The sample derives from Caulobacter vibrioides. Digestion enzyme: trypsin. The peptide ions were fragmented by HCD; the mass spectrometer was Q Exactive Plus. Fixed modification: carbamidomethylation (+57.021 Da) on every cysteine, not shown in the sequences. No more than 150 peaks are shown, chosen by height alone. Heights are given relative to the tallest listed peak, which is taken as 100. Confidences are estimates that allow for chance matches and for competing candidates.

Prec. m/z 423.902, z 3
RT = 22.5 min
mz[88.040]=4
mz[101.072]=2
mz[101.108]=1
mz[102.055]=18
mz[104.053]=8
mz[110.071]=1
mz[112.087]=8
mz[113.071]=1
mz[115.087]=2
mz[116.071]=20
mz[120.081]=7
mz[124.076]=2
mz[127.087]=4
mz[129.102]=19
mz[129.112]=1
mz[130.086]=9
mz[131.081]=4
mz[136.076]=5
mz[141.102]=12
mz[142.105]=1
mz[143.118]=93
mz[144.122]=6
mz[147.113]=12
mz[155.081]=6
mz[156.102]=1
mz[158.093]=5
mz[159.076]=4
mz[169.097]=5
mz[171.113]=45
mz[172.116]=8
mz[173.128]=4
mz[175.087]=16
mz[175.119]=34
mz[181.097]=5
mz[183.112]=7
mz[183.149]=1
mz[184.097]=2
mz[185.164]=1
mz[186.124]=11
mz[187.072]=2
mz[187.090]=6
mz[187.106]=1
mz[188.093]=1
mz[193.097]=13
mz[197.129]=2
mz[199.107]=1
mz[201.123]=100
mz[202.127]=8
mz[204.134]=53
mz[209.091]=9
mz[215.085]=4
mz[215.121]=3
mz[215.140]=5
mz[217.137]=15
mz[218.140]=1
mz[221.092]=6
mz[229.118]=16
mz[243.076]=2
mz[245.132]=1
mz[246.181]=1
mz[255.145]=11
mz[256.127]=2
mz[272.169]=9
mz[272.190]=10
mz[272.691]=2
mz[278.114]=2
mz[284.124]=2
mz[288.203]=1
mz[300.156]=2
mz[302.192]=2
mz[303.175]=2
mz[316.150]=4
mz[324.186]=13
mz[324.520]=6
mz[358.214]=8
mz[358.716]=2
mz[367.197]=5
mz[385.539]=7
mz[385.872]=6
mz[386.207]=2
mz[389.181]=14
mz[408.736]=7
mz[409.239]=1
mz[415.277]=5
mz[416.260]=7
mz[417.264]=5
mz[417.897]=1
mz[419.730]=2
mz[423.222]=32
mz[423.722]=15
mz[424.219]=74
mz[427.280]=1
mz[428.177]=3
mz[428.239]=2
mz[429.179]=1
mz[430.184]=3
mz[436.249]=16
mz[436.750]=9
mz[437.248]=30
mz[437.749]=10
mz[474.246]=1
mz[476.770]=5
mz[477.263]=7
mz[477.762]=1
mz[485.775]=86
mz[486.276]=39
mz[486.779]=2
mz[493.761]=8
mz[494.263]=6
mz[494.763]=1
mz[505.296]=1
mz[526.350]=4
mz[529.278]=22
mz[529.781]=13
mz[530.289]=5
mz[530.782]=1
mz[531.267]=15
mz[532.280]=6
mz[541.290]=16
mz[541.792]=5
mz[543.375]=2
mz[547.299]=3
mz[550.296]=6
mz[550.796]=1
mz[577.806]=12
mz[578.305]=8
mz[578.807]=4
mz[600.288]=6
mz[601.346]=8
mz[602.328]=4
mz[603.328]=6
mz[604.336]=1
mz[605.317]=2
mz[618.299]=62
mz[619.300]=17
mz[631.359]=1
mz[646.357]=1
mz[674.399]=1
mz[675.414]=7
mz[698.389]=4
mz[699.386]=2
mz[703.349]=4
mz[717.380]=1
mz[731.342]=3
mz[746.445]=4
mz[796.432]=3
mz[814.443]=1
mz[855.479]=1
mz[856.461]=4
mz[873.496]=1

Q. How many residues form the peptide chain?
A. 12 residues in total.

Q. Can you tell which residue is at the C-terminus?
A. Arginine, R.

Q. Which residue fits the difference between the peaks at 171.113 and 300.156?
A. Between the peaks lies a gap of 129.043, matching glutamate (E), for which the residue mass is 129.043.

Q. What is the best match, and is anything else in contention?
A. GLEPGTGDVLRR (confidence 0.99)

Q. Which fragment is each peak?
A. 175.119 -> y1, 543.375 -> y4, 272.190 -> y4(2+), 358.214 -> y6(2+), 408.736 -> y7(2+), 873.496 -> y8, 437.248 -> y8(2+), 485.775 -> y9(2+), 324.186 -> y9(3+), 550.296 -> y10(2+), 367.197 -> y10(3+), 171.113 -> b2, 300.156 -> b3, 158.093 -> y1-NH3, 427.280 -> y3-NH3, 526.350 -> y4-NH3, 698.389 -> y6-NH3, 855.479 -> y8-H2O, 856.461 -> y8-NH3, 428.239 -> y8-H2O(2+), 476.770 -> y9-H2O(2+), 477.263 -> y9-NH3(2+), 541.290 -> y10-H2O(2+), 143.118 -> a2, 417.897 -> precursor-H2O(3+), 256.127 -> int. PGT, 284.124 -> int. EPG, 428.177 -> int. PGTGD, 88.040 -> immonium D, 102.055 -> immonium E, 112.087 -> immonium R-NH3, 129.112 -> immonium R, 144.122 -> a2 M+1, 172.116 -> b2 M+1, 272.691 -> y4(2+) M+1, 324.520 -> y9(3+) M+1, 358.716 -> y6(2+) M+1, 409.239 -> y7(2+) M+1, 429.179 -> int. PGTGD M+1, 437.749 -> y8(2+) M+1, 477.762 -> y9-NH3(2+) M+1, 486.276 -> y9(2+) M+1, 486.779 -> y9(2+) M+2, 541.792 -> y10-H2O(2+) M+1, 550.796 -> y10(2+) M+1